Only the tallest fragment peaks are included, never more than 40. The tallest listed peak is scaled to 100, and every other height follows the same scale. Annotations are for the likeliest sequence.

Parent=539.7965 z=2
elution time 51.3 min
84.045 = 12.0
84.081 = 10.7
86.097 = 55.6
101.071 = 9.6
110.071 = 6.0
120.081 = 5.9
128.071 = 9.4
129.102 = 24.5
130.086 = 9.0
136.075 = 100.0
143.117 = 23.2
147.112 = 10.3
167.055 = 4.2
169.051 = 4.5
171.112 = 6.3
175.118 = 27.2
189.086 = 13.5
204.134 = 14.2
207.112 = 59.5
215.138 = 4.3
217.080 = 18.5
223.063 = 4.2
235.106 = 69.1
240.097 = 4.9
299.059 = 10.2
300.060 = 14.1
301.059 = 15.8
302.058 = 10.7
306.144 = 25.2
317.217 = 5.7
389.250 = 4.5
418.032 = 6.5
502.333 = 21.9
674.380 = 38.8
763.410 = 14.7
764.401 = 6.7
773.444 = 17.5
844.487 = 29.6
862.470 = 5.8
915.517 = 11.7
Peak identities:
mz,ion
175.118,y1 +R
389.250,y3 +TL
502.333,y4 +L
674.380,y6 +GD
773.444,y7 +V
844.487,y8 +A
915.517,y9 +A
235.106,b2 +YA
306.144,b3 +A
207.112,a2
143.117,AV-CO internal
171.112,AV internal
215.138,LT internal
86.097,immonium L/I
136.075,immonium Y
Possible sequences: {"YAAVGDLTLR": 0.99}
Modifications: none; Molecular formula: C48H79N13O15; Theoretical neutral mass: 1077.5819 Da; Precursor mass error: -3.2 ppm; Bonds covered: 7 of 9; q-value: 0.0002; From protein: Lipid/polyisoprenoid-binding YceI-like domain-containing protein (NITMOv2_4544, A0A0K2GIZ7); Position in protein: 123-132; Measured neutral mass: 1077.578 Da; Order not fixed by the main ion series: G5-D6, T8-L9

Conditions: The sample was sourced from Nitrospira moscoviensis. The sample: run type: fraction series; strain: M-1; genome: NZ_CP011801.1; material: cells; medium: NOB mineral salts medium with nitrite; setting: membrane bioreactor, steady state; extract: soluble protein fraction, high pH reversed-phase fractionated; fraction: high pH fraction 3. Proteins were cut into peptides with trypsin. Spectra from Q Exactive.